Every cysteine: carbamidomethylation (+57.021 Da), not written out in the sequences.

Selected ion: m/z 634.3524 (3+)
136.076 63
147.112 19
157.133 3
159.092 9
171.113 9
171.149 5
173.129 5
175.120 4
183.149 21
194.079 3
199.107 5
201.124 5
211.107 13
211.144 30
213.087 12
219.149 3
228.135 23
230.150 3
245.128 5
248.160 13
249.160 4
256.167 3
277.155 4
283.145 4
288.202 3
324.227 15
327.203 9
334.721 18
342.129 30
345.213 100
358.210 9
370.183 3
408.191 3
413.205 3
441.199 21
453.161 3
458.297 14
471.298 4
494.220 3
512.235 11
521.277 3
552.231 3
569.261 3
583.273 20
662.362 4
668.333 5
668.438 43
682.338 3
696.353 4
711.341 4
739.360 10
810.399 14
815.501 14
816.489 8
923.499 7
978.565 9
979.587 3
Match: VQPDEVAALYFPIIPTK, confident
Explained intensity: 87%
Organism: Dreissena polymorpha
Neutral mass: 1900.035 Da
Fragment assignments: 345.213 y3+, 136.076 imm. Y, 668.438 y6+, 342.129 internal PDE, 211.144 internal PI, 228.135 b2+, 441.199 internal PDEV, 183.149 internal PI-CO, 583.273 internal PDEVAA, 147.112 y1+, 334.721 y6++, 324.227 internal PII, 458.297 y4+, 815.501 y7+, 810.399 b8+, 211.107 b2-NH3+, 248.160 y2+, 213.087 internal PD, 512.235 internal PDEVA, 739.360 b7+, 327.203 y3-H2O+, 978.565 y8+, 171.113 internal VA, 358.210 internal FPI, 668.333 b6+, 199.107 internal PT, 245.128 internal FP, 471.298 internal FPII, 277.155 internal LY, 249.160 internal LY-CO, 230.150 y2-H2O+, 569.261 b5+, 552.231 b5-NH3+, 256.167 internal AAL, 408.191 internal YFP, 521.277 internal LYFP

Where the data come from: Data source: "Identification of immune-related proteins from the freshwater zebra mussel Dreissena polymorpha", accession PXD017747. Material from Dreissena polymorpha was analysed. Proteins were cut into peptides with trypsin. Instrument for these spectra: Q Exactive HF.